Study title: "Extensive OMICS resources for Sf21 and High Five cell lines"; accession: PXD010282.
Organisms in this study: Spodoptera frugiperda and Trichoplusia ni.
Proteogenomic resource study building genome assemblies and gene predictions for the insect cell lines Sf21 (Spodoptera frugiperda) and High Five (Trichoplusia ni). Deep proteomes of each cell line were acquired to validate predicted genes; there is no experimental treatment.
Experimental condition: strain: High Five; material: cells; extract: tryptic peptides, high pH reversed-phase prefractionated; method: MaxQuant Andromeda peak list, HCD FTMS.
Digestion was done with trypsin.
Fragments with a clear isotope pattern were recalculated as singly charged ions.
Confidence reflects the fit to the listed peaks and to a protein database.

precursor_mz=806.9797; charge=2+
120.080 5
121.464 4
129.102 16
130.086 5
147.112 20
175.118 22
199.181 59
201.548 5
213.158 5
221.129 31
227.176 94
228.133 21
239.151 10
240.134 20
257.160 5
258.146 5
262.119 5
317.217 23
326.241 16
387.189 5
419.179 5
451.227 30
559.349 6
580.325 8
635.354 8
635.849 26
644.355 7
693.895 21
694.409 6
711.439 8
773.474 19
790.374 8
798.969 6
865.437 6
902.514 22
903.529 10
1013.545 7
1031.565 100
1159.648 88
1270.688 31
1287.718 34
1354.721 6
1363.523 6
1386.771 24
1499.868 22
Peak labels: y1 = 147.11 | y3 = 317.22 | y5 = 559.35 | y7 = 773.47 | y8 = 902.51 | y9 = 1031.57 | y10 = 1159.65 | y10^2 = 580.33 | y11 = 1287.72 | y11^2 = 644.36 | y12 = 1386.77 | y12^2 = 693.90 | y13 = 1499.87 | b2 = 227.18 | b3 = 326.24 | b6 = 711.44 | y1-18 = 129.10 | y1-17 = 130.09 | y9-18 = 1013.55 | y11-17 = 1270.69 | y11-18^2 = 635.35 | y11-17^2 = 635.85 | b6-17 = 694.41 | a2 = 199.18 | int. LV = 213.16 | int. VQ = 228.13 | int. KE-18 = 240.13 | int. QK = 257.16 | int. KE = 258.15 | int. KEE = 387.19
Peptide: ILVQKEELTLEGIK
Posterior probability: 0.99
Theoretical neutral mass: 1611.9447 Da
Precursor mass error: +0.1 ppm
Explained intensity: 82%
Bond coverage: 10 of 13
Residues the ladder does not order: L8-T9, L10-E11, G12-I13